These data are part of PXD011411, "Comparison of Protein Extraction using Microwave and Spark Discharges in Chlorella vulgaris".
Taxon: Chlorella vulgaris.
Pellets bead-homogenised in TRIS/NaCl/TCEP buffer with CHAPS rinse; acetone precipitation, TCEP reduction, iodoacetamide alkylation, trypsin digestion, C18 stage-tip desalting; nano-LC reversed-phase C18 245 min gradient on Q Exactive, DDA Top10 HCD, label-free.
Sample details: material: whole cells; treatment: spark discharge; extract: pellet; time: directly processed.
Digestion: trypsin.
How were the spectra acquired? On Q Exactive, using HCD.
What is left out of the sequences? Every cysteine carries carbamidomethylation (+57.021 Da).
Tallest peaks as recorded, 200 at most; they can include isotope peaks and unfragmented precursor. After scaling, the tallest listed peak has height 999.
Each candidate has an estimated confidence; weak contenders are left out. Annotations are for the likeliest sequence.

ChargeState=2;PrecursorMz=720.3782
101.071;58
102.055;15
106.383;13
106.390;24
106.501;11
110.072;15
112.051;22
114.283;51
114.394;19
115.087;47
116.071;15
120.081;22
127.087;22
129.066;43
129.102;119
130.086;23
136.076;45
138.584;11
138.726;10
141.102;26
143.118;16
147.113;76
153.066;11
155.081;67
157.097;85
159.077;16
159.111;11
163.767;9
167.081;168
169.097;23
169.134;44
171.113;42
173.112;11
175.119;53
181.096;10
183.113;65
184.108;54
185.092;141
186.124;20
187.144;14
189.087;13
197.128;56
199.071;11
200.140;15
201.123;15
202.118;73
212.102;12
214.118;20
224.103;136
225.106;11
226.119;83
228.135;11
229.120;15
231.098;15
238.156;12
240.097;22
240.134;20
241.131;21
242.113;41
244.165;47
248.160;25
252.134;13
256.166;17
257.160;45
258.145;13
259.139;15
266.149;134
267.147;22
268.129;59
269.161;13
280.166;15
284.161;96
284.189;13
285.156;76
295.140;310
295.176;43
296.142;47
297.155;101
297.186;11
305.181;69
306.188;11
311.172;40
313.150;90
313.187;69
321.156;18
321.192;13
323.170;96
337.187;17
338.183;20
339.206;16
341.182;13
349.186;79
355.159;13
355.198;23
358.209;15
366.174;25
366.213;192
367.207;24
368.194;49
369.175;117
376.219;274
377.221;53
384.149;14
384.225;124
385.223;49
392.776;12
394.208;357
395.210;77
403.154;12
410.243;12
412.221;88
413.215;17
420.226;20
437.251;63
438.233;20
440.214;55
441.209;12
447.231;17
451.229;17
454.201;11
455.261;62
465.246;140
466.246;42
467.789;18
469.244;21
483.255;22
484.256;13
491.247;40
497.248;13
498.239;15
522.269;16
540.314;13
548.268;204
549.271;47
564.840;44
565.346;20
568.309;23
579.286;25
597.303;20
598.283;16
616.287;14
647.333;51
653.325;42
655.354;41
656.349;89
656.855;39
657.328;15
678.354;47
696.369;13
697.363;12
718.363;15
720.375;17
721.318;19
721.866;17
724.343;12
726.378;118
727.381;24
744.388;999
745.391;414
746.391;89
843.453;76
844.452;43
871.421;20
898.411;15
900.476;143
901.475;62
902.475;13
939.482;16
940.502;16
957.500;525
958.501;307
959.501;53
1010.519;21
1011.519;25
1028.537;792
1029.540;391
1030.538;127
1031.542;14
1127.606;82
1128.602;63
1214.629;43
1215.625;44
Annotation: a2 = 101.071 | internal GP-CO = 127.087 | b2 = 129.066 | y1-H2O = 129.102 | y1-NH3 = 130.086 | internal VA-CO = 143.118 | y1 = 147.113 | internal GP = 155.081 | internal GV = 157.097 | internal GT = 159.077 | internal PS-H2O = 167.081 | internal VP-CO = 169.134 | internal VA = 171.113 | internal PS = 185.092 | internal VP = 197.128 | internal GGV = 214.118 | internal GPS-H2O = 224.103 | internal GPS-H2O M+1 = 225.106 | b3 = 226.119 | internal VAG = 228.135 | internal SVA-H2O = 240.134 | internal GPS = 242.113 | y2 = 248.160 | internal SVA = 258.145 | internal PSV-H2O = 266.149 | internal PSV = 284.161 | a4 = 285.156 | b4-H2O = 295.140 | b4-H2O M+1 = 296.142 | y3 = 305.181 | y3 M+1 = 306.188 | internal GGVP = 311.172 | b4 = 313.150 | internal GPSV = 341.182 | internal PSVA = 355.198 | y4-H2O = 358.209 | internal PVGD = 369.175 | y4 = 376.219 | y4 M+1 = 377.221 | a5 = 384.225 | b5-H2O = 394.208 | b5-H2O M+1 = 395.210 | b5 = 412.221 | internal PVGDA = 440.214 | a6 = 455.261 | b6-H2O = 465.246 | b6-H2O M+1 = 466.246 | b6 = 483.255 | b6 M+1 = 484.256 | y5 = 491.247 | b7-H2O = 522.269 | y6 = 548.268 | y6 M+1 = 549.271 | b8-H2O = 579.286 | b8 = 597.303 | y7 = 647.333 | y15(2+) = 656.349 | y15(2+) M+1 = 656.855 | b9-H2O = 678.354 | b9 = 696.369 | precursor(2+) = 720.375 | y8-H2O = 726.378 | y8-H2O M+1 = 727.381 | y8 = 744.388 | y8 M+1 = 745.391 | y8 M+2 = 746.391 | y9 = 843.453 | y9 M+1 = 844.452 | y10 = 900.476 | y10 M+1 = 901.475 | y10 M+2 = 902.475 | y11-H2O = 939.482 | y11 = 957.500 | y11 M+1 = 958.501 | y11 M+2 = 959.501 | y12-H2O = 1010.519 | y12-NH3 = 1011.519 | y12 = 1028.537 | y12 M+1 = 1029.540 | y12 M+2 = 1030.538 | y12 M+3 = 1031.542 | y13 = 1127.606 | y13 M+1 = 1128.602 | y14 = 1214.629 | y14 M+1 = 1215.625
First choice: AGPSVAGGVPVGDAGTK
Estimated confidence: 99%
Elemental formula: C61H102N18O22
Monoisotopic mass: 1438.7416 Da
Explained intensity: 77%
Cleavages seen: 15 of 16
Protein match: Uncharacterized protein (D9Q98_003764, A0A9D4TTC4)
Position in protein: 71-87
Species: Chlorella vulgaris
Observed mass: 1438.742 Da
Order not fixed by the main ion series: A1-G2